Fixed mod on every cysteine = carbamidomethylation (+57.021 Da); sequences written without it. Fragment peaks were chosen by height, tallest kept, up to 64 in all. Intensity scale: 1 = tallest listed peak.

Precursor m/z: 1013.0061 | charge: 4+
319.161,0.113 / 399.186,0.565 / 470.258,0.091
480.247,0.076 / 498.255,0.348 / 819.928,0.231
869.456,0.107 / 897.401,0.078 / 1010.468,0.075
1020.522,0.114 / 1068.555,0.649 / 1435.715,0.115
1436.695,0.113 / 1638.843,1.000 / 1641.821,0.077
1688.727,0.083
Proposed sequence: FKEDTFELADNDYVLIPTAEVPLTNYYRGEIIDGK
Certainty: 60%
Precursor neutral mass: 4047.995 Da
Fragment annotation: 319.16 y3, 1638.84 y14, 819.93 y14++, 869.46 y15++, 1068.56 y19++, 897.40 b7, 1010.47 b8, 399.19 internal-PTAE, 498.26 internal-PTAEV

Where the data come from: The sample was sourced from Streptococcus mutans serotype C. Sample conditions: material: cytoplasmic membrane; medium: Terleckyj defined medium; genotype: srtA deletion. Digestion was done with trypsin. Acquisition instrument: Q Exactive HF.